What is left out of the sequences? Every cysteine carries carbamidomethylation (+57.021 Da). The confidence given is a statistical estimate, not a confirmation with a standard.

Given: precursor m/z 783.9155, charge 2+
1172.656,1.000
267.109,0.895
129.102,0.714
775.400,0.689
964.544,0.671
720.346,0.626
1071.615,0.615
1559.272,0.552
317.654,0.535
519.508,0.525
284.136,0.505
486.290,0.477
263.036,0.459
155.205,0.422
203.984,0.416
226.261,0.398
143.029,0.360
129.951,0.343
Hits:
- [+42.0106]-SHQTGIQANAELKK, tentative, 60%
Neutral mass: 1565.816 Da
Peak assignments: y10+ (1071.615), y11+ (1172.656), b2+ (267.109), y1-H2O+ (129.102), prec-NH3++ (775.400)

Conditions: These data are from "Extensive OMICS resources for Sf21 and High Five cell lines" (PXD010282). Organisms in this study: Spodoptera frugiperda and Trichoplusia ni. The digestion used trypsin. Multiply charged fragments may be listed at their singly charged m/z, since the data were charge-deconvoluted.